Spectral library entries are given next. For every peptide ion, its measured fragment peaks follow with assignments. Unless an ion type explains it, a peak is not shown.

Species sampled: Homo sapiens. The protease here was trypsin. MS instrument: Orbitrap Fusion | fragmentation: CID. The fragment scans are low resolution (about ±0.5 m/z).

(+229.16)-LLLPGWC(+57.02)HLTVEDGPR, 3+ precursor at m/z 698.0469
329.2 57.62% y3;
444.2 7.40% y4;
512.3 10.26% y9^2;
569.4 22.07% b3;
570.4 6.64% b3 isotope;
573.2 8.64% y5;
592.6 10.13% y10^2;
604.1 51.32% b8^2;
660.5 36.60% b9^2;
666.3 13.28% b4;
672.3 11.00% y6;
692.4 28.93% parent-18^3;
711.1 21.59% b10^2;
723.5 8.77% b5;
724.5 4.97% b5 isotope;
751.6 16.93% b11-18^2;
773.5 49.71% y7;
774.4 21.85% y7 isotope;
810.0 10.36% y14-18^2;
825.3 21.12% b12^2;
882.8 100.00% b13^2;
886.5 21.46% y8;
909.6 11.71% b6;
1023.6 14.53% y9;
1024.5 9.31% y9 isotope;
1069.6 18.10% b7;
1183.5 3.98% y10
Confidence in the match: very strong

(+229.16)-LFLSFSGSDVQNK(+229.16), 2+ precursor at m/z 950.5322
343.3 39.15% b1;
490.2 92.04% y2 or b2;
603.3 25.36% b3;
672.4 20.57% b4-18;
690.5 44.35% b4;
717.4 78.04% y4;
819.4 14.75% b5-18;
832.5 18.76% y5;
837.5 30.16% b5;
919.5 34.18% y6;
924.6 42.02% b6;
941.8 83.39% parent-18^2;
976.6 61.00% y7;
1063.5 94.35% y8;
1064.5 19.70% y8 isotope;
1183.7 75.26% b9;
1184.7 14.54% b9 isotope;
1210.7 33.09% y9;
1297.8 100.00% y10;
1298.7 29.26% y10 isotope;
1410.9 60.36% y11;
1411.7 12.94% y11 isotope;
1557.9 50.04% y12
Confidence in the match: very strong

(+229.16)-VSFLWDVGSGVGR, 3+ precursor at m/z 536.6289
232.0 5.93% y2;
331.1 3.11% y3;
388.2 15.45% y4;
431.8 16.16% b5^2;
475.1 15.49% y5;
476.1 3.59% y5 isotope;
489.3 9.38% b6^2;
530.6 100.00% parent-18^3;
532.2 76.95% y6;
533.2 4.51% y6 isotope;
563.3 4.80% b3;
567.3 49.54% b8^2;
588.0 13.49% y11-18^2;
610.9 37.60% b9^2;
630.4 25.17% b10-18^2;
639.3 9.16% b10^2;
676.4 44.04% b4;
677.2 3.96% b4 isotope;
689.0 38.92% b11^2;
717.6 11.36% b12^2;
746.4 12.84% y8;
747.4 3.89% y8 isotope;
862.5 7.93% b5;
932.3 5.02% y9;
977.5 30.98% b6;
978.6 7.82% b6 isotope
Confidence in the match: very strong

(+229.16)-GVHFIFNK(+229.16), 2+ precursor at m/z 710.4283
287.1 17.80% b1;
358.2 20.09% a2 or y1-18;
376.3 25.46% y1;
386.2 27.95% b2;
473.2 11.13% y2-17;
490.3 22.69% y2;
495.3 19.29% a3;
523.3 59.28% b3;
567.6 7.54% y7^2;
637.3 71.29% y3;
670.4 46.26% b4;
701.6 58.98% parent-18^2;
750.5 72.66% y4;
783.4 100.00% b5;
897.5 50.34% y5;
930.5 13.65% b6;
1034.6 69.04% y6;
1044.6 18.16% b7;
1045.5 9.36% b7 isotope;
1133.7 8.12% y7
Confidence in the match: very strong

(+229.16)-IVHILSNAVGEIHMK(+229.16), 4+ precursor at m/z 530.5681
290.3 49.04% b3^2;
322.8 22.86% y3^2;
346.9 63.45% b4^2;
376.2 40.31% y1;
377.2 7.23% y1 isotope;
379.4 31.18% y4^2;
403.5 41.10% b5^2;
442.3 13.69% b2;
446.8 13.02% b6^2;
472.5 24.81% y6^2;
507.4 100.00% y2;
508.2 16.32% y2 isotope;
521.9 53.22% y7^2;
526.4 72.76% parent-18^4;
539.5 45.79% b8^2;
579.4 56.37% b3;
580.3 27.12% b3 isotope;
588.9 13.89% b9^2;
614.6 35.22% y9^2;
644.4 12.41% y3;
657.8 62.22% y10^2;
682.2 40.66% b11^2;
692.6 6.78% b4;
714.7 87.13% y11^2
Confidence in the match: very strong